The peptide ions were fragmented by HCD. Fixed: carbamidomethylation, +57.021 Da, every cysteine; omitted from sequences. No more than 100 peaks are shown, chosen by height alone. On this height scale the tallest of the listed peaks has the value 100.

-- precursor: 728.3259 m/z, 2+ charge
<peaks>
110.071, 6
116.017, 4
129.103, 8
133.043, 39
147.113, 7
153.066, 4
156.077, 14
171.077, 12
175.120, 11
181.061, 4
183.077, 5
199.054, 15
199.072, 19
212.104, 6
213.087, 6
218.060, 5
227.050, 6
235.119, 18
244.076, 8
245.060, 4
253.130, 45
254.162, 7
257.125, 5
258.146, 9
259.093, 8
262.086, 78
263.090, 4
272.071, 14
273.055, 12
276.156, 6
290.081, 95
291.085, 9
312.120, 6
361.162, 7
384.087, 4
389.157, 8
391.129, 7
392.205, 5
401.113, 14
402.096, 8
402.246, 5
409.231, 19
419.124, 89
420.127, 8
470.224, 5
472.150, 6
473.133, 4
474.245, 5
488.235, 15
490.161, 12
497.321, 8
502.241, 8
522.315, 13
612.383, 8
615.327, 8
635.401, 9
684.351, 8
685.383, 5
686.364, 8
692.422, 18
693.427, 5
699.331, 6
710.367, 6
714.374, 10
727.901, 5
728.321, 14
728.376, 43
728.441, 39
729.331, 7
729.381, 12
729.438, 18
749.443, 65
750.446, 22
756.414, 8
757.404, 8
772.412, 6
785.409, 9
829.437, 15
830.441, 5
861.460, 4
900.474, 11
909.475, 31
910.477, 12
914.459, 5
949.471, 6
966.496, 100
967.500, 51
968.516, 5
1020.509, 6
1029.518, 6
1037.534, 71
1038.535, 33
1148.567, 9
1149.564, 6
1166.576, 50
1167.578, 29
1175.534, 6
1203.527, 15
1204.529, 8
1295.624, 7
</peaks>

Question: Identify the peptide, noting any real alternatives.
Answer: CEEAGCGGLLRPH 0.99

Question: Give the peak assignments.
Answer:
- 110.07: imm. H
- 133.04: a1
- 156.08: y1
- 218.06: internal GC
- 235.12: y2-H2O
- 253.13: y2
- 254.16: internal RP
- 259.09: internal EE
- 262.09: a2
- 263.09: a2 13C
- 272.07: b2-H2O
- 290.08: b2
- 291.09: b2 13C
- 391.13: a3
- 392.21: y3-NH3
- 401.11: b3-H2O
- 409.23: y3
- 419.12: b3
- 420.13: b3 13C
- 472.15: b4-H2O
- 490.16: b4
- 522.32: y4
- 635.40: y5
- 692.42: y6
- 693.43: y6 13C
- 749.44: y7
- 750.45: y7 13C
- 909.48: y8
- 910.48: y8 13C
- 949.47: y9-NH3
- 966.50: y9
- 967.50: y9 13C
- 1020.51: y10-NH3
- 1037.53: y10
- 1038.54: y10 13C
- 1148.57: y11-H2O
- 1149.56: y11-H2O 13C
- 1166.58: y11
- 1167.58: y11 13C
- 1175.53: a11
- 1203.53: b11
- 1204.53: b11 13C
- 1295.62: y12

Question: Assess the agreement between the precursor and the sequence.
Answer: A theoretical m/z of 728.3270 puts the error at -1.5 ppm.

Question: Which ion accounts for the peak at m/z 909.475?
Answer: The annotation at m/z 909.475 is y8, which stands for the last 8 residues (CGGLLRPH), charge 1+.

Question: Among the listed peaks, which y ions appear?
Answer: y1, y2, y3, y4, y5, y6, y7, y8, y9, y10, y11 and y12.

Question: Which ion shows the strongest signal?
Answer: The ion y9 accounts for m/z 966.496: the last 9 residues (GCGGLLRPH), charge 1+.